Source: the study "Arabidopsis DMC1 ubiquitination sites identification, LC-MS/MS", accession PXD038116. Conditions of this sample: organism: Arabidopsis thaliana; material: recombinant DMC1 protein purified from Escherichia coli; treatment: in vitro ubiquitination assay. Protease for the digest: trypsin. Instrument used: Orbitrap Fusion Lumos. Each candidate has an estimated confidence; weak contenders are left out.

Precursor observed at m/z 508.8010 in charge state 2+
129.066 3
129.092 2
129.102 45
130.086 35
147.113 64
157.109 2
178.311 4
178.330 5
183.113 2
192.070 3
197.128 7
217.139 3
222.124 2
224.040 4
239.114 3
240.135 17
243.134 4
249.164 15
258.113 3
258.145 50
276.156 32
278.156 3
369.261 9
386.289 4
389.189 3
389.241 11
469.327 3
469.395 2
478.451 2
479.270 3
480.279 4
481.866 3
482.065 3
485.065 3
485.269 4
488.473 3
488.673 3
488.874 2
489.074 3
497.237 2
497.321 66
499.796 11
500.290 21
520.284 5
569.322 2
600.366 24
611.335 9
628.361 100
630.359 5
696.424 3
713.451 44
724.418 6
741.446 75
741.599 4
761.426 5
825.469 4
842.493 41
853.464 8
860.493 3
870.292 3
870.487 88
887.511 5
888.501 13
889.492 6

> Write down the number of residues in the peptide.
8 amino acid residues.

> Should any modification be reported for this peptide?
No modification to report.

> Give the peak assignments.
- 147.113: y1 +K
- 276.156: y2 +E
- 389.241: y3 +L
- 520.284: y4 +M
- 761.426: y6 +LQ
- 860.493: y7 +V
- 369.261: b3 +RVL
- 497.321: b4 +Q
- 249.164: b4++
- 628.361: b5 +M
- 741.446: b6 +L
- 870.487: b7 +E
- 129.102: y1-H2O
- 130.086: y1-NH3
- 258.145: y2-H2O
- 611.335: b5-NH3
- 724.418: b6-NH3
- 853.464: b7-NH3
- 469.327: a4
- 600.366: a5
- 713.451: a6
- 842.493: a7
- 499.796: precursor-H2O++
- 500.290: precursor-NH3++
- 243.134: LE internal

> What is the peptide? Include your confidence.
{"RVLQMLEK": "confident, 99%"}